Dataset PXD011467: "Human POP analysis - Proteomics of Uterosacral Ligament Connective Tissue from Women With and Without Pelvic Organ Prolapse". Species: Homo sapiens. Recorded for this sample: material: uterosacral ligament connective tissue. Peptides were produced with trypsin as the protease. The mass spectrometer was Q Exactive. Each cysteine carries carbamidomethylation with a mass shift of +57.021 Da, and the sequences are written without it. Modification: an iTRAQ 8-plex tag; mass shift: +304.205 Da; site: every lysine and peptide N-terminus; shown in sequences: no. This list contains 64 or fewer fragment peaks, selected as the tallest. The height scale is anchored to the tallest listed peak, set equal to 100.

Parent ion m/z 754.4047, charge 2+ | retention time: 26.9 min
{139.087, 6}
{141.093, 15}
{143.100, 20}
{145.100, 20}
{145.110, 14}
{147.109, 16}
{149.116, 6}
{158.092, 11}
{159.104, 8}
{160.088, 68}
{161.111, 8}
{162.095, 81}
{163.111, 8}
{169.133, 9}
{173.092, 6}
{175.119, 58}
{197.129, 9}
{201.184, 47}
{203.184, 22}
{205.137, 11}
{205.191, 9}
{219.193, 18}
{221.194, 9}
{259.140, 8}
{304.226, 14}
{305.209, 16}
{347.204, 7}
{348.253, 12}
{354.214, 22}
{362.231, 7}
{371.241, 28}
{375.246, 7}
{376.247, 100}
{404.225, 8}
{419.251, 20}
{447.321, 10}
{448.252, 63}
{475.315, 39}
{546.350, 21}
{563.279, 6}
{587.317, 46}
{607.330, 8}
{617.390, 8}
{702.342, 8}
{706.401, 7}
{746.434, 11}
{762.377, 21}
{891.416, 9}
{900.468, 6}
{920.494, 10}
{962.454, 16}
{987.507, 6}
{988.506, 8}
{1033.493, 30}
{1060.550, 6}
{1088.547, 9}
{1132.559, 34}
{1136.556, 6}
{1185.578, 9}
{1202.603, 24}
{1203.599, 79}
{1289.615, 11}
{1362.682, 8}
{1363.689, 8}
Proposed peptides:
#1 AVAAEAQDTATR (99%)
Modified residues: only the fixed ones
Monoisotopic mass: 1506.7945 Da
Mass error: +0.2 ppm
Backbone bonds with an ion: 9 of 11
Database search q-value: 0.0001
Assigned peaks: 376.247 (b1); 448.252 (y4); 175.119 (y1); 475.315 (b2); 1132.559 (y11); 1033.493 (y10); 762.377 (y7); 546.350 (b3); 962.454 (y9); 348.253 (a1); 158.092 (y1-NH3); 746.434 (b5); 447.321 (a2); 891.416 (y8); 617.390 (b4); 259.140 (y2-NH3); 347.204 (y3); 563.279 (y5); 1060.550 (b8)